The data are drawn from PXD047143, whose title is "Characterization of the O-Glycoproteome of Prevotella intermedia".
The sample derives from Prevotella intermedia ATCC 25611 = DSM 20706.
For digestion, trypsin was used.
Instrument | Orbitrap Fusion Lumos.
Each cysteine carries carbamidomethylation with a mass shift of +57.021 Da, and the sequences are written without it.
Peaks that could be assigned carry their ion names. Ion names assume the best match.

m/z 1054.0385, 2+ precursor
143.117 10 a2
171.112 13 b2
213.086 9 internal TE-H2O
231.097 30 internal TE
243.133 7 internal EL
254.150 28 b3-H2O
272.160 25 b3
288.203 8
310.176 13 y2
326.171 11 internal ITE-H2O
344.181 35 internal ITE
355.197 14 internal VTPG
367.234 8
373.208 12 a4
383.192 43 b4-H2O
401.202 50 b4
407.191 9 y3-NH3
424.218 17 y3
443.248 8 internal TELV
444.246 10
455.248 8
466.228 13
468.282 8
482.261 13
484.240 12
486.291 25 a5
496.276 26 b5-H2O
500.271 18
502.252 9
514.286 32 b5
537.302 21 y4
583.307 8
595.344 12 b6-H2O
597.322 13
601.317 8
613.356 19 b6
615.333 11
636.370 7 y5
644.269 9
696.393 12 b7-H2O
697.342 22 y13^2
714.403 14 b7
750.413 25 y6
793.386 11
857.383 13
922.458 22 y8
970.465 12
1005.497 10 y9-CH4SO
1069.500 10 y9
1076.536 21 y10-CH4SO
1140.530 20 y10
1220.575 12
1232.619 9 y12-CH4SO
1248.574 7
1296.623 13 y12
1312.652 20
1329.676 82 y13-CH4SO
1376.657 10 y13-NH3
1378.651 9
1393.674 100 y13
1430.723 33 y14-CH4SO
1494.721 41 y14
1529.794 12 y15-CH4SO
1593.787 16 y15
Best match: GITELVTPGVAM(+15.99)GDNVLNYK
Posterior probability: 99%
Chemical formula: C92H151N23O31S
Calculated monoisotopic mass: 2106.0667 Da
Precursor mass error: -2.0 ppm
Source protein: DNA mismatch repair protein MutS (mutS, A0AAD1BGT8)
Observed mass: 2106.062 Da
Stretches of unproven order: G1-I2, G9-V10, G13-D14, Y19-K20